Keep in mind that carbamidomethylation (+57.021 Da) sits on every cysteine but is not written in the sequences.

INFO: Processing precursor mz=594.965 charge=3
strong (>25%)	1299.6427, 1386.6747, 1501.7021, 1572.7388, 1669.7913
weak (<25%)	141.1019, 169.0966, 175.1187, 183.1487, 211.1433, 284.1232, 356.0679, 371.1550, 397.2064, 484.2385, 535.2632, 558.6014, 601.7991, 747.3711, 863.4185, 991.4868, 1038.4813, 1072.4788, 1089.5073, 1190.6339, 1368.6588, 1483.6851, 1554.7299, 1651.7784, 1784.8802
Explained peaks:
175.12	y1
535.26	y4
863.42	y7
1089.51	y9
601.80	y10^2+
1299.64	y11
1386.67	y12
1501.70	y13
1572.74	y14
1669.79	y15
211.14	b2
397.21	b4
484.24	b5
1072.48	y9-NH3
1368.66	y12-H2O
1483.69	y13-H2O
1554.73	y14-H2O
1651.78	y15-H2O
183.15	a2
141.10	int PA-CO
169.10	int PA
284.12	int PAD
371.16	int PADS
Sequences that fit:
1. LPADSPIPERGDLSCR (confidence 99%)
Modifications: only the fixed ones; Chemical formula: C74H123N23O26S; Cleavages seen: 10 of 15; Organism: Homo sapiens; Precursor neutral mass: 1781.873 Da; Stretches of unproven order: P8-E9, R10-D12, L13-C15

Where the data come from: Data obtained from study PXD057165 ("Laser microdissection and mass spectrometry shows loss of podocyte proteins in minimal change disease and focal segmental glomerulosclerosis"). Sampled organism(s): Homo sapiens. Sample details: material: kidney glomeruli (laser-microdissected, FFPE biopsy); clinical group: membranous nephropathy. Proteins were proteolysed with trypsin. The peptides were measured on Q Exactive.